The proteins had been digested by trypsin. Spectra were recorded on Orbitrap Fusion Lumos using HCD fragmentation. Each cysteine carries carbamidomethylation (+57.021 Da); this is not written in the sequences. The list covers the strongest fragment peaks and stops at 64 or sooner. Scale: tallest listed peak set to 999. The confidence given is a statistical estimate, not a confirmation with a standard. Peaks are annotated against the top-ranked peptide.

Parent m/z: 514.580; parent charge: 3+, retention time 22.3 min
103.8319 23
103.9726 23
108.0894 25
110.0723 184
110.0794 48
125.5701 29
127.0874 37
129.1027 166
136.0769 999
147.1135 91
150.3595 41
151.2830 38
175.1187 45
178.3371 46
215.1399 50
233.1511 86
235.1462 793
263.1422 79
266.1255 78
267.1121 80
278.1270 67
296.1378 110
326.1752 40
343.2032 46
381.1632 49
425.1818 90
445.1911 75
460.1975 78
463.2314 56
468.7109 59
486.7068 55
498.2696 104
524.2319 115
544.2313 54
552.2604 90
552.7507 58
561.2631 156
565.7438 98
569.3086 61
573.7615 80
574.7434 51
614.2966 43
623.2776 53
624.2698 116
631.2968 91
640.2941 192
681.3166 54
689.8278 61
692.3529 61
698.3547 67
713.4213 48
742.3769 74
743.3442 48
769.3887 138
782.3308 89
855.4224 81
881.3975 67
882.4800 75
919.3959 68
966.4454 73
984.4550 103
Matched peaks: {"233.1511": "y2+ +TL", "498.2696": "y4+ +HQ", "692.3529": "y6+ +GH", "855.4224": "y7+ +Y", "984.4550": "y8+ +E", "561.2631": "y9++ +H", "640.2941": "y11++ +GT", "689.8278": "y12++ +V", "263.1422": "b2+ +YV", "215.1399": "y2-H2O+", "343.2032": "y3-H2O+", "966.4454": "y8-H2O+", "552.2604": "y9-H2O++", "552.7507": "y9-NH3++", "631.2968": "y11-H2O++", "681.3166": "y12-NH3++", "445.1911": "b8-H2O++", "235.1462": "a2+", "266.1255": "HQ internal", "267.1121": "HE internal", "278.1270": "GTH-H2O internal", "296.1378": "GTH internal", "425.1818": "GTHE internal", "110.0723": "imm H", "136.0769": "imm Y"}
Top candidate: YVGTHEYGHHQTL
Estimated probability: 99%
Modifications: none; Molecular formula: C69H96N20O21; Explained intensity: 63%; Cleavage: one end was not made by the enzyme